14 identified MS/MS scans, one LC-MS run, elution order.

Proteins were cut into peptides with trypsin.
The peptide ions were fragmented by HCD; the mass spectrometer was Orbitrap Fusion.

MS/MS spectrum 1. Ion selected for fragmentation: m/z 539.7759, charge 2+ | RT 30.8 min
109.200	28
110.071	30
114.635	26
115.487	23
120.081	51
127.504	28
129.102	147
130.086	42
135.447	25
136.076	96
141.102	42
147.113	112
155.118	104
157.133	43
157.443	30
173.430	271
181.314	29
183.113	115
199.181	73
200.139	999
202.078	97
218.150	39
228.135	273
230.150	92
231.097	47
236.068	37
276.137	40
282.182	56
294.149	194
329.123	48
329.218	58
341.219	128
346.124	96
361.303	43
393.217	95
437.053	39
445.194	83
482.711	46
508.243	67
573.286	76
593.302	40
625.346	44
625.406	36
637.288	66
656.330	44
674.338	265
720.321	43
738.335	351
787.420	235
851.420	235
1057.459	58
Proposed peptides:
1. NLITEDVM[Oxidation]K: 99%
Mods: oxidation on M8 | Formula: C45H79N11O17S | Precursor error: -0.3 ppm | Bond coverage: 7 of 8 | Measured neutral mass: 1077.537 Da
Peak annotations:
* 129.102 = y1-H2O
* 130.086 = y1-NH3
* 147.113 = y1
* 200.139 = a2
* 228.135 = b2
* 230.150 = y2-CH4SO
* 231.097 = internal TE
* 276.137 = y2-H2O
* 294.149 = y2
* 329.218 = y3-CH4SO
* 341.219 = b3
* 346.124 = internal TED
* 393.217 = y3
* 445.194 = internal TEDV
* 508.243 = y4
* 573.286 = y5-CH4SO
* 637.288 = y5
* 674.338 = y6-CH4SO
* 720.321 = y6-H2O
* 738.335 = y6
* 787.420 = y7-CH4SO
* 851.420 = y7

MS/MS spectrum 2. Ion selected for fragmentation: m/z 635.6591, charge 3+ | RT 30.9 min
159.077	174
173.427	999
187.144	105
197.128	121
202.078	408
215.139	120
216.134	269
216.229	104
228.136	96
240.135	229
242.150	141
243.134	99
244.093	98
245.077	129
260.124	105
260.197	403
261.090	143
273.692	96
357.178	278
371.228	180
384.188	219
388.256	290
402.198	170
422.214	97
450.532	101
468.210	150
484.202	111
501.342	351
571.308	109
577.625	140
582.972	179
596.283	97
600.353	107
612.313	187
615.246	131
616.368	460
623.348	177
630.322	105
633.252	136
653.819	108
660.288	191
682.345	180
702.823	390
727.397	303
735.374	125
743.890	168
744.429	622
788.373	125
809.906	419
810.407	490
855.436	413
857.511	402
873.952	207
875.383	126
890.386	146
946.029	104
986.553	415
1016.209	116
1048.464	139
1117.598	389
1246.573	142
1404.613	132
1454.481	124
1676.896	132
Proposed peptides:
1. ASKDEEKMELQDIQLK: 99%
Mods: none | Formula: C80H137N21O30S | Precursor error: -0.3 ppm | Bond coverage: 12 of 15 | Measured neutral mass: 1903.955 Da
Peak annotations:
* 159.077 = b2
* 215.139 = internal EL-CO
* 216.134 = internal SK
* 242.150 = internal LQ
* 243.134 = internal EL
* 244.093 = internal QD
* 245.077 = internal DE
* 260.197 = y2
* 261.090 = internal ME
* 357.178 = internal LQD
* 371.228 = y3-NH3
* 384.188 = b4-H2O
* 388.256 = y3
* 402.198 = b4
* 501.342 = y4
* 582.972 = y14 3+
* 616.368 = y5
* 623.348 = y10 2+
* 660.288 = b6
* 702.823 = b12 2+
* 727.397 = y6-NH3
* 744.429 = y6
* 788.373 = b7
* 809.906 = y13 2+
* 810.407 = y13 2+ 13C
* 857.511 = y7
* 873.952 = y14 2+
* 986.553 = y8
* 1048.464 = b9
* 1117.598 = y9

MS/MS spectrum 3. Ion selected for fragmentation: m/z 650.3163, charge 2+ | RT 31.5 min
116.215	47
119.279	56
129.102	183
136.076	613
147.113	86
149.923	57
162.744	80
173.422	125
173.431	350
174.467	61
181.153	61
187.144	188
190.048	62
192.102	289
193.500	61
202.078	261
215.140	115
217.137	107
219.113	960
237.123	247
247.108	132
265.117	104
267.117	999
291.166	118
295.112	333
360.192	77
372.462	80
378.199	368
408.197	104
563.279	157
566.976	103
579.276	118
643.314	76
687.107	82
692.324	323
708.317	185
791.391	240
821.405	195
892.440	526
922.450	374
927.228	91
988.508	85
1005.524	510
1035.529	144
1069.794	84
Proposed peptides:
1. YMLTVENASGSK: 99%
Mods: none | Formula: C55H90N14O20S | Precursor error: +0.3 ppm | Bond coverage: 8 of 11 | Measured neutral mass: 1298.618 Da
Peak annotations:
* 129.102 = y1-H2O
* 136.076 = imm(Y)
* 147.113 = y1
* 187.144 = internal LT-CO
* 215.140 = internal LT
* 267.117 = a2
* 291.166 = y3
* 295.112 = b2
* 360.192 = y4-H2O
* 378.199 = y4
* 408.197 = b3
* 563.279 = y6
* 692.324 = y7
* 791.391 = y8
* 892.440 = y9
* 988.508 = y10-NH3
* 1005.524 = y10

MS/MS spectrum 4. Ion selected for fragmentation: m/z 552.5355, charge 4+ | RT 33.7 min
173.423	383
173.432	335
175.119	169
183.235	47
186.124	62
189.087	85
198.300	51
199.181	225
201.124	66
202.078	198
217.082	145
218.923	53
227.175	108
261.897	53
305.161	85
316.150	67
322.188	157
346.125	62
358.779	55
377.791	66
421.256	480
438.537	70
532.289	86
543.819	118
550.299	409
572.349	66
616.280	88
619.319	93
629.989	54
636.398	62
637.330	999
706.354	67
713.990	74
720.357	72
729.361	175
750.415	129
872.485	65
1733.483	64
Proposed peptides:
1. LLKEDQAGKSEEELSEVFR: 90%
Mods: none | Formula: C95H155N25O35 | Precursor error: +0.5 ppm | Bond coverage: 7 of 18 | Measured neutral mass: 2206.113 Da
Peak annotations:
* 175.119 = y1
* 186.124 = internal GK
* 189.087 = internal SE-CO
* 199.181 = a2
* 201.124 = internal LS
* 217.082 = internal SE
* 227.175 = b2
* 305.161 = y2-NH3
* 316.150 = internal SEV
* 322.188 = y2
* 346.125 = internal SEE
* 421.256 = y3
* 532.289 = y4-H2O
* 550.299 = y4
* 619.319 = y5-H2O
* 637.330 = y5
* 720.357 = b13-H2O 2+
* 729.361 = b13 2+
* 750.415 = y6

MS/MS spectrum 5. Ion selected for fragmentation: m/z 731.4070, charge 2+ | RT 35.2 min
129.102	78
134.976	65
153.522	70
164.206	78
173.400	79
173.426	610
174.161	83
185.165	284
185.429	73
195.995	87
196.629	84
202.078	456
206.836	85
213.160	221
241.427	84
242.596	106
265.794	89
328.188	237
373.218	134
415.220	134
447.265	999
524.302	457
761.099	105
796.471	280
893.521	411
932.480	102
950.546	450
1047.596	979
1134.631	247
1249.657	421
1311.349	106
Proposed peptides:
1. VLDSPGPPVNLTPR: 99%
Mods: none | Formula: C65H108N18O20 | Precursor error: +0.5 ppm | Bond coverage: 7 of 13 | Measured neutral mass: 1460.799 Da
Peak annotations:
* 185.165 = a2
* 213.160 = b2
* 328.188 = b3
* 373.218 = y3
* 415.220 = b4
* 447.265 = y8 2+
* 524.302 = y10 2+
* 796.471 = y7
* 893.521 = y8
* 950.546 = y9
* 1047.596 = y10
* 1134.631 = y11
* 1249.657 = y12

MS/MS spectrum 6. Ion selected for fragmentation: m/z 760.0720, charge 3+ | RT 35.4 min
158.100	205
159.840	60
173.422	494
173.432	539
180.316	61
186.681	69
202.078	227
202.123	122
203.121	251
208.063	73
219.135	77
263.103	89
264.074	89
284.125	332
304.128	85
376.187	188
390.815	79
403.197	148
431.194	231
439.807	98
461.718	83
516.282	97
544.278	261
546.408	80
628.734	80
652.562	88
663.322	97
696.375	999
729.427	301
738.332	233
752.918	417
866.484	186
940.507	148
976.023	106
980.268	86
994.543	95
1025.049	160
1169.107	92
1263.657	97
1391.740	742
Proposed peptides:
1. MVPADFLIPAQTQHPIRESK: 90%
Mods: none | Formula: C102H164N28O29S | Precursor error: +0.1 ppm | Bond coverage: 7 of 19 | Measured neutral mass: 2277.194 Da
Peak annotations:
* 203.121 = a2
* 263.103 = internal DF
* 284.125 = internal PAD
* 376.187 = internal DFL
* 431.194 = internal PADF
* 544.278 = internal PADFL
* 663.322 = internal PAQTQH
* 696.375 = y12 2+
* 729.427 = y6
* 752.918 = y13 2+
* 866.484 = y7
* 940.507 = y16 2+
* 976.023 = y17 2+
* 994.543 = y8
* 1391.740 = y12

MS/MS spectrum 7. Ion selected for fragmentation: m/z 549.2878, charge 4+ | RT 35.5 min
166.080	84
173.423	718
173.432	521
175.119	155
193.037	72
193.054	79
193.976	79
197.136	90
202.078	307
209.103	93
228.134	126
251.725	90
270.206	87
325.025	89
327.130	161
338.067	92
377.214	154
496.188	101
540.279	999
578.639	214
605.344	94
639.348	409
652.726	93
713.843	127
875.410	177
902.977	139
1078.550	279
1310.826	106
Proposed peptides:
1. LNYAHFEIKPDNIVYTTR: 90%
Mods: none | Formula: C101H152N26O29 | Precursor error: +0.1 ppm | Bond coverage: 7 of 17 | Measured neutral mass: 2193.122 Da
Peak annotations:
* 175.119 = y1
* 209.103 = internal AH
* 228.134 = b2
* 327.130 = internal PDN
* 377.214 = y3
* 540.279 = y4
* 639.348 = y5
* 875.410 = b7
* 1078.550 = y9

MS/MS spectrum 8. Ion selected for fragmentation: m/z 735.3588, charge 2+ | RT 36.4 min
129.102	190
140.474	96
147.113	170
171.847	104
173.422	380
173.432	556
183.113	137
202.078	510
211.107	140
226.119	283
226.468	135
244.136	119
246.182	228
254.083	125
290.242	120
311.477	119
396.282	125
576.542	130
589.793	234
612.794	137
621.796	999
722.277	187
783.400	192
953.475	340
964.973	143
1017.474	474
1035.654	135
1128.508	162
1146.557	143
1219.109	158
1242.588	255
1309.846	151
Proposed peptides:
1. INPQSM[Oxidation]FDFQVK: 90%
Mods: oxidation on M6 | Formula: C66H100N16O20S | Precursor error: +0.7 ppm | Bond coverage: 5 of 11 | Measured neutral mass: 1468.703 Da
Peak annotations:
* 129.102 = y1-H2O
* 147.113 = y1
* 211.107 = b2-NH3
* 246.182 = y2
* 589.793 = y10-CH4SO 2+
* 612.794 = y10-H2O 2+
* 621.796 = y10 2+
* 783.400 = y6
* 953.475 = y8-CH4SO
* 1017.474 = y8
* 1128.508 = y9-NH3
* 1242.588 = y10

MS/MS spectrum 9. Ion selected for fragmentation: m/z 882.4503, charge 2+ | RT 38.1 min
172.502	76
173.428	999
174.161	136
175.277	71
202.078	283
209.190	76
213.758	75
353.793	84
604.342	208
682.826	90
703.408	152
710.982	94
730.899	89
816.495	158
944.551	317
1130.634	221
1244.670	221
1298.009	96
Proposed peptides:
1. ETSTTNWQIVSATVAR: 90%
Mods: none | Formula: C75H122N22O27 | Precursor error: +0.6 ppm | Bond coverage: 6 of 15 | Measured neutral mass: 1762.886 Da
Peak annotations:
* 604.342 = y6
* 703.408 = y7
* 816.495 = y8
* 944.551 = y9
* 1130.634 = y10
* 1244.670 = y11

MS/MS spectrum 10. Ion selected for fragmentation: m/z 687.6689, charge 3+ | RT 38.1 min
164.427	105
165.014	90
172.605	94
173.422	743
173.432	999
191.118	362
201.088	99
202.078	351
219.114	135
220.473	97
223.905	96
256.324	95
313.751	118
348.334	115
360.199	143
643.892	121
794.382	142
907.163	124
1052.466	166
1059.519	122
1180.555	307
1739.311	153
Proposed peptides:
1. AFAEFTTLKEEAYAEANR: 90%
Mods: none | Formula: C92H137N23O31 | Precursor error: -0.1 ppm | Bond coverage: 5 of 17 | Measured neutral mass: 2059.985 Da
Peak annotations:
* 191.118 = a2
* 219.114 = b2
* 360.199 = y3
* 794.382 = y7
* 1052.466 = y9
* 1180.555 = y10

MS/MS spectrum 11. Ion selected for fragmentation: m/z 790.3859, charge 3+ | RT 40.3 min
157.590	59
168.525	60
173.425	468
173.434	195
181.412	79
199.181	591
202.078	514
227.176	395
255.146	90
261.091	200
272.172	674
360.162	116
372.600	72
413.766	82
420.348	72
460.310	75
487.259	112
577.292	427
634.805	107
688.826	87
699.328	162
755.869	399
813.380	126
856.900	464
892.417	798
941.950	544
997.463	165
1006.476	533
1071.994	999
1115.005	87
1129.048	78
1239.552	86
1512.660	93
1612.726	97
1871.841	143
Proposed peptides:
1. IIMEVASDLEDARYQYAEPR: 99%
Mods: none | Formula: C103H161N27O35S | Precursor error: -0.4 ppm | Bond coverage: 11 of 19 | Measured neutral mass: 2368.136 Da
Peak annotations:
* 199.181 = a2
* 227.176 = b2
* 255.146 = y2-NH3
* 261.091 = internal ME
* 272.172 = y2
* 360.162 = internal MEV
* 487.259 = b4
* 577.292 = y9 2+
* 634.805 = y10 2+
* 699.328 = y11 2+
* 755.869 = y12 2+
* 813.380 = y13 2+
* 856.900 = y14 2+
* 892.417 = y15 2+
* 941.950 = y16 2+
* 997.463 = y17-H2O 2+
* 1006.476 = y17 2+
* 1071.994 = y18 2+

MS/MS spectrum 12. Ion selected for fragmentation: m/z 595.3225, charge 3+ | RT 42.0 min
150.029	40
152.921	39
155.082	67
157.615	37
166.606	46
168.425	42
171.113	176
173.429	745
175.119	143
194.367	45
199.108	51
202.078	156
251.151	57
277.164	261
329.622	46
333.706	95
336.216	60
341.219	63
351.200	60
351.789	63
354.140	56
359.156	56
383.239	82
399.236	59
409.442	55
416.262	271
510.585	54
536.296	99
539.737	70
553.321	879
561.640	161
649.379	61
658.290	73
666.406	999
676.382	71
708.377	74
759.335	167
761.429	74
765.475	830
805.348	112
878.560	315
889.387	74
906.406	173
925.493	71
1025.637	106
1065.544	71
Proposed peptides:
1. TPGLM[Oxidation]ENFLVIHQLR: 99%
Mods: oxidation on M5 | Formula: C80H130N22O22S | Precursor error: +0.3 ppm | Bond coverage: 10 of 14 | Measured neutral mass: 1782.946 Da
Peak annotations:
* 155.082 = internal PG
* 171.113 = a2
* 175.119 = y1
* 199.108 = b2
* 251.151 = internal IH
* 277.164 = y4 2+
* 333.706 = y5 2+
* 351.200 = b4-H2O
* 383.239 = y6 2+
* 399.236 = y3-NH3
* 416.262 = y3
* 536.296 = y4-NH3
* 553.321 = y4
* 561.640 = y14 3+
* 649.379 = y5-NH3
* 658.290 = internal PGLM[Oxidation]EN
* 666.406 = y5
* 676.382 = y11-CH4SO 2+
* 708.377 = y11 2+
* 759.335 = b7
* 765.475 = y6
* 878.560 = y7
* 906.406 = b8

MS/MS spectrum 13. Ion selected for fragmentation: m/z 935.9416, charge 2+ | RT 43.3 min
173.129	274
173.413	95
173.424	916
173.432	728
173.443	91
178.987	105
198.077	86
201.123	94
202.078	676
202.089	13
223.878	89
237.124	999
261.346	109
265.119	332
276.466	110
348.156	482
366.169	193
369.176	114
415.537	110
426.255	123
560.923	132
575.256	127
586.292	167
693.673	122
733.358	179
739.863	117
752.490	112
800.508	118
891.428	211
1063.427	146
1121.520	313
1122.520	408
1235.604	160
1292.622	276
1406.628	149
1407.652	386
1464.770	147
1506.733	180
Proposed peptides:
1. TYTVDGLTEGTFYEFK: 90%
Mods: none | Formula: C87H123N17O29 | Precursor error: +0.7 ppm | Bond coverage: 6 of 15 | Measured neutral mass: 1869.869 Da
Peak annotations:
* 237.124 = a2
* 265.119 = b2
* 348.156 = b3-H2O
* 366.169 = b3
* 586.292 = y4
* 733.358 = y5
* 891.428 = y7
* 1121.520 = y9
* 1122.520 = y9 13C

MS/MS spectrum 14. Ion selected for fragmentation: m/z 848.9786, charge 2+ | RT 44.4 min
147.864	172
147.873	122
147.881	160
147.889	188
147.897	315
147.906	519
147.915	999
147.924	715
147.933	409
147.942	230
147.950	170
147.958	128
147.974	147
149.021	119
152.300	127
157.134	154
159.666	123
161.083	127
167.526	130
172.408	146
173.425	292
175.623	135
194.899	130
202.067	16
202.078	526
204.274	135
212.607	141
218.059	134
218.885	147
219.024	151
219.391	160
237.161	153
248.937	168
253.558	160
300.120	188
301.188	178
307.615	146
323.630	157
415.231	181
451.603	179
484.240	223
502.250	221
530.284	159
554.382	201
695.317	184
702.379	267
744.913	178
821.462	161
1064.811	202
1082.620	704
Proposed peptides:
1. AITSELPGLLSSINPGK: 90%
Mods: none | Formula: C75H129N19O25 | Precursor error: +1.1 ppm | Bond coverage: 5 of 16 | Measured neutral mass: 1695.943 Da
Peak annotations:
* 157.134 = a2
* 301.188 = y3
* 415.231 = y4
* 484.240 = b5-H2O
* 502.250 = b5
* 702.379 = y7
* 1082.620 = b11